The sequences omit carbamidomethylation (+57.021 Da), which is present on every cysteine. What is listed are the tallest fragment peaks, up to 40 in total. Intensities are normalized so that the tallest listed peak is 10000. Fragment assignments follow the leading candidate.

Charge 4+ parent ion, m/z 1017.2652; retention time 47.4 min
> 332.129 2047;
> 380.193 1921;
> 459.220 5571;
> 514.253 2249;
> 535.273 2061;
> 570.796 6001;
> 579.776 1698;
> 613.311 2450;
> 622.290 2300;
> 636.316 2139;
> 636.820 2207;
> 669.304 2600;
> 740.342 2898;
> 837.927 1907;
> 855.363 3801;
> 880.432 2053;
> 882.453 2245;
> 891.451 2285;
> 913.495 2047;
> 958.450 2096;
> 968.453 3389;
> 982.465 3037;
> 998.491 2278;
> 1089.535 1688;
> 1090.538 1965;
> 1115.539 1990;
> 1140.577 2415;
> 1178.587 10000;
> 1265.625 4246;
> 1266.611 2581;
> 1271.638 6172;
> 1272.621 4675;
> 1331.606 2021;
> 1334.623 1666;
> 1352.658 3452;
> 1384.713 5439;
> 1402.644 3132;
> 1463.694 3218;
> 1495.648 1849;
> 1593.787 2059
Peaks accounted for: 669.304 -> y5, 740.342 -> y6 +A, 855.363 -> y7 +D, 968.453 -> y8 +I, 1178.587 -> y10 +PI, 1265.625 -> y11 +S, 1352.658 -> y12 +S, 1593.787 -> y14 +LQ, 535.273 -> b10^2, 1140.577 -> b11 +A, 570.796 -> b11^2, 1271.638 -> b12 +M, 636.316 -> b12^2, 1384.713 -> b13 +L, 891.451 -> b18^2, 1334.623 -> y12-H2O, 1463.694 -> y13-NH3, 882.453 -> b18-H2O^2, 636.820 -> b12^2 M+1
Best hit: IPVSFSMHVAAMLPAGATWAYSAILQSSPIIDAFCQSK (90%)
Molecular formula: C185H285N45O52S3 | Monoisotopic mass: 4065.0202 Da | Protein match: Enoyl reductase (ER) domain-containing protein (M513_08999, A0A085LYW4)

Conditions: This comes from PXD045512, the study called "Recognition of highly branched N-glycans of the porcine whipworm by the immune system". Species of origin: Trichuris suis. Proteolysis: trypsin. Instrument for these spectra: Q Exactive.